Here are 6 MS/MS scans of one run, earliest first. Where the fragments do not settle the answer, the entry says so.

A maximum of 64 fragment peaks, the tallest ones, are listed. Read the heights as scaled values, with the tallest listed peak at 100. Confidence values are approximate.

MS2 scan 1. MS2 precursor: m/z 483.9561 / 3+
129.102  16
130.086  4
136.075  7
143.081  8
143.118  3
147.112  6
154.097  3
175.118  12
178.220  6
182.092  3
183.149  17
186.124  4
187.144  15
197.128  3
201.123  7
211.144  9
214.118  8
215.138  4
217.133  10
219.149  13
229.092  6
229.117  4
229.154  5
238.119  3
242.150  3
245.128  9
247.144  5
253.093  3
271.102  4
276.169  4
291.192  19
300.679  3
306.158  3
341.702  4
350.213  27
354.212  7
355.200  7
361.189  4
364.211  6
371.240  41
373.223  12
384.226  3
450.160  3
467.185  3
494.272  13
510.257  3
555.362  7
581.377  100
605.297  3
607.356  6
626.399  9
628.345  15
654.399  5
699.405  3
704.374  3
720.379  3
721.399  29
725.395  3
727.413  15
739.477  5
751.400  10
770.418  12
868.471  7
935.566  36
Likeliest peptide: AAPFKPSAVPLPVR (more likely than not)
Measured neutral mass: 1448.846 Da
Peaks accounted for:
129.102  16 [none]
130.086  4 [none]
136.075  7 [none]
143.081  8 [b2]
143.118  3 [none]
147.112  6 [none]
154.097  3 [none]
175.118  12 [y1]
178.220  6 [none]
182.092  3 [none]
183.149  17 [none]
186.124  4 [y3++]
187.144  15 [none]
197.128  3 [none]
201.123  7 [none]
211.144  9 [none]
214.118  8 [none]
215.138  4 [none]
217.133  10 [none]
219.149  13 [none]
229.092  6 [none]
229.117  4 [none]
229.154  5 [none]
238.119  3 [none]
242.150  3 [none]
245.128  9 [none]
247.144  5 [none]
253.093  3 [none]
271.102  4 [none]
276.169  4 [none]
291.192  19 [y5++]
300.679  3 [none]
306.158  3 [none]
341.702  4 [none]
350.213  27 [none]
354.212  7 [y3-NH3]
355.200  7 [int PSAV]
361.189  4 [none]
364.211  6 [none]
371.240  41 [y3]
373.223  12 [int PFK]
384.226  3 [int KPSA]
450.160  3 [none]
467.185  3 [none]
494.272  13 [none]
510.257  3 [none]
555.362  7 [none]
581.377  100 [y5]
605.297  3 [none]
607.356  6 [none]
626.399  9 [none]
628.345  15 [int PFKPSA]
654.399  5 [y12++]
699.405  3 [none]
704.374  3 [none]
720.379  3 [none]
721.399  29 [none]
725.395  3 [none]
727.413  15 [none]
739.477  5 [none]
751.400  10 [none]
770.418  12 [b8]
868.471  7 [none]
935.566  36 [y9]

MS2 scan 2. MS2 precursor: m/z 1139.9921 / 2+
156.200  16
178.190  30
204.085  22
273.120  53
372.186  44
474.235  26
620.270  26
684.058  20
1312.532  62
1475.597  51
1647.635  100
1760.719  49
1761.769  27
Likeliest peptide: SGQVFLGDYSSETSEDDDSLK (highly likely)
Source protein: Cholesterol transporter ABCA5 (ABCA5, Q8WWZ7); Location: 1354-1374; Protein's organism: Homo sapiens; Measured neutral mass: 2277.970 Da; Cleavage: one end was not made by the enzyme
Peaks accounted for:
156.200  16 [none]
178.190  30 [none]
204.085  22 [none]
273.120  53 [b3]
372.186  44 [b4]
474.235  26 [none]
620.270  26 [none]
684.058  20 [none]
1312.532  62 [y12]
1475.597  51 [y13]
1647.635  100 [y15]
1760.719  49 [y16]
1761.769  27 [none]

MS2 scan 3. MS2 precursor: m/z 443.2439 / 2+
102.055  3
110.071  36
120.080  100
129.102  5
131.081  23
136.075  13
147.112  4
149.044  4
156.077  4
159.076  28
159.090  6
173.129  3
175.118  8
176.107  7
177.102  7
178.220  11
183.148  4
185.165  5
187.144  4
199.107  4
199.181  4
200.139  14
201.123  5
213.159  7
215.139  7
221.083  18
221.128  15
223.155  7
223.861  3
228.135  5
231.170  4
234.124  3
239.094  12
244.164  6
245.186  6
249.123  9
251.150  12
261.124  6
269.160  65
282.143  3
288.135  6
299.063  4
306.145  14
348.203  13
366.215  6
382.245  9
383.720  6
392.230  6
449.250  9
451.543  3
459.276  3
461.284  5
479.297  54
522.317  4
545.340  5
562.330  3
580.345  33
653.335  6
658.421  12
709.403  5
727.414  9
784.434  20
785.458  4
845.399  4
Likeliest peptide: TGFTPLHI (almost certain)
Source protein: Ankyrin-1 (ANK1, P16157); Location: 205-212; Protein's organism: Homo sapiens; Measured neutral mass: 884.473 Da; Cleavage: one end was not made by the enzyme
Peaks accounted for:
102.055  3 [none]
110.071  36 [imm H]
120.080  100 [imm F]
129.102  5 [none]
131.081  23 [a2]
136.075  13 [none]
147.112  4 [none]
149.044  4 [none]
156.077  4 [none]
159.076  28 [b2]
159.090  6 [none]
173.129  3 [none]
175.118  8 [none]
176.107  7 [none]
177.102  7 [none]
178.220  11 [none]
183.148  4 [none]
185.165  5 [none]
187.144  4 [none]
199.107  4 [int TP]
199.181  4 [none]
200.139  14 [none]
201.123  5 [none]
213.159  7 [none]
215.139  7 [none]
221.083  18 [none]
221.128  15 [int FT-CO]
223.155  7 [none]
223.861  3 [none]
228.135  5 [none]
231.170  4 [none]
234.124  3 [none]
239.094  12 [none]
244.164  6 [none]
245.186  6 [none]
249.123  9 [int FT]
251.150  12 [y2-H2O]
261.124  6 [none]
269.160  65 [y2]
282.143  3 [none]
288.135  6 [b3-H2O]
299.063  4 [none]
306.145  14 [b3]
348.203  13 [int PLH]
366.215  6 [none]
382.245  9 [y3]
383.720  6 [y7-H2O++]
392.230  6 [none]
449.250  9 [int TPLH]
451.543  3 [none]
459.276  3 [none]
461.284  5 [y4-H2O]
479.297  54 [y4]
522.317  4 [none]
545.340  5 [none]
562.330  3 [y5-H2O]
580.345  33 [y5]
653.335  6 [none]
658.421  12 [none]
709.403  5 [y6-H2O]
727.414  9 [y6]
784.434  20 [y7]
785.458  4 [none]
845.399  4 [none]

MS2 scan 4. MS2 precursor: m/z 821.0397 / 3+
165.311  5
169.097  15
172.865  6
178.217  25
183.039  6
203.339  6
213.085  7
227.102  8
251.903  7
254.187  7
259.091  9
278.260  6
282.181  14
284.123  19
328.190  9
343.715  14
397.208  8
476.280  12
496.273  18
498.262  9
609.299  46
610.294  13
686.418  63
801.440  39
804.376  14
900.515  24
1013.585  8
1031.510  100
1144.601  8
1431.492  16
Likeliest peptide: LC[+57.0215]HAQSRSM[+15.9949]N[+0.9840]DISLTPNTDQR (less likely); alternatively LC[+57.0215]HAQ[+0.9840]SRSM[+15.9949]NDISLTPNTDQR (less likely)
Measured neutral mass: 2460.097 Da
Peaks accounted for, assuming the first:
165.311  5 [none]
169.097  15 [none]
172.865  6 [none]
178.217  25 [none]
183.039  6 [none]
203.339  6 [none]
213.085  7 [none]
227.102  8 [none]
251.903  7 [none]
254.187  7 [none]
259.091  9 [none]
278.260  6 [none]
282.181  14 [none]
284.123  19 [none]
328.190  9 [none]
343.715  14 [none]
397.208  8 [none]
476.280  12 [none]
496.273  18 [none]
498.262  9 [none]
609.299  46 [none]
610.294  13 [none]
686.418  63 [none]
801.440  39 [none]
804.376  14 [none]
900.515  24 [none]
1013.585  8 [none]
1031.510  100 [y9]
1144.601  8 [y10]
1431.492  16 [none]

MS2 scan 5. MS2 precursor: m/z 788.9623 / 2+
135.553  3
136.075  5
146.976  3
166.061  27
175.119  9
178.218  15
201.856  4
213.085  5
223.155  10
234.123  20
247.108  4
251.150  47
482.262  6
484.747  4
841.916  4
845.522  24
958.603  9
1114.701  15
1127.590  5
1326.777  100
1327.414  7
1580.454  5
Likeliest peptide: IHPDGVIPVLTFLR (highly likely)
Source protein: NADH dehydrogenase [ubiquinone] iron-sulfur protein 3, mitochondrial (NDUFS3, O75489); Location: 88-101; Protein's organism: Homo sapiens; Measured neutral mass: 1575.910 Da; Cleavage: one end was not made by the enzyme
Peaks accounted for:
135.553  3 [none]
136.075  5 [none]
146.976  3 [none]
166.061  27 [none]
175.119  9 [y1]
178.218  15 [none]
201.856  4 [none]
213.085  5 [int PD]
223.155  10 [a2]
234.123  20 [none]
247.108  4 [none]
251.150  47 [b2]
482.262  6 [int PDGVI]
484.747  4 [none]
841.916  4 [none]
845.522  24 [y7]
958.603  9 [y8]
1114.701  15 [y10]
1127.590  5 [none]
1326.777  100 [y12]
1327.414  7 [none]
1580.454  5 [none]

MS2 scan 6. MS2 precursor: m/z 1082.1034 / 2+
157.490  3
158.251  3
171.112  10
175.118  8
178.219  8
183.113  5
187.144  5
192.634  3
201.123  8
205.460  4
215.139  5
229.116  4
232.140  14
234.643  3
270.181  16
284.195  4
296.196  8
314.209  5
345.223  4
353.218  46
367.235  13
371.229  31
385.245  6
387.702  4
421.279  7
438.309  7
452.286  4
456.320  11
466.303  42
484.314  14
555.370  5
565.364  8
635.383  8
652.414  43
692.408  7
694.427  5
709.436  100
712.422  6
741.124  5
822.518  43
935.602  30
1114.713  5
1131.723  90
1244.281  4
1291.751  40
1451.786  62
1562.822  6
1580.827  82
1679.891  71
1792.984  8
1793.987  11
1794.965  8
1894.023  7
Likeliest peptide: GLVTIVEC[+57.0215]C[+57.0215]PVLLGPPLLGR (almost certain)
Source protein: Monocarboxylate transporter 1 (SLC16A1, P53985); Location: 392-411; Protein's organism: Homo sapiens; Measured neutral mass: 2162.192 Da; Cleavage: one end was not made by the enzyme
Peaks accounted for:
157.490  3 [none]
158.251  3 [none]
171.112  10 [b2]
175.118  8 [y1]
178.219  8 [none]
183.113  5 [int VT-H2O]
187.144  5 [int TI-CO]
192.634  3 [none]
201.123  8 [int VT]
205.460  4 [none]
215.139  5 [int TI]
229.116  4 [int VE]
232.140  14 [y2]
234.643  3 [none]
270.181  16 [b3]
284.195  4 [int LLG]
296.196  8 [int LVT-H2O]
314.209  5 [int LVT]
345.223  4 [y3]
353.218  46 [b4-H2O]
367.235  13 [none]
371.229  31 [b4]
385.245  6 [none]
387.702  4 [none]
421.279  7 [int PPLL]
438.309  7 [none]
452.286  4 [none]
456.320  11 [a5]
466.303  42 [b5-H2O]
484.314  14 [b5]
555.370  5 [none]
565.364  8 [b6-H2O]
635.383  8 [y6-NH3]
652.414  43 [y6]
692.408  7 [y7-NH3]
694.427  5 [none]
709.436  100 [y7]
712.422  6 [b7]
741.124  5 [none]
822.518  43 [y8]
935.602  30 [y9]
1114.713  5 [none]
1131.723  90 [y11]
1244.281  4 [none]
1291.751  40 [y12]
1451.786  62 [y13]
1562.822  6 [y14-H2O]
1580.827  82 [y14]
1679.891  71 [y15]
1792.984  8 [y16]
1793.987  11 [y16 M+1]
1794.965  8 [none]
1894.023  7 [y17]

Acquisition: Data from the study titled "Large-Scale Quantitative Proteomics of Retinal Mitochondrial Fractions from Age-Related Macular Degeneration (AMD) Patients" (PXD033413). The specimen is from Homo sapiens. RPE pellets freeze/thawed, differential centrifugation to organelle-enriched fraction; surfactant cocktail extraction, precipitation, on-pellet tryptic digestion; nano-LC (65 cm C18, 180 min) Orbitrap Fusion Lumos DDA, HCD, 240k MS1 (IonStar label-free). Sample details: material: retinal pigment epithelium, organelle-enriched fraction; clinical group: early AMD (Minnesota Grading System stage 2). Proteolysis: trypsin. Which instrument? Orbitrap Fusion Lumos.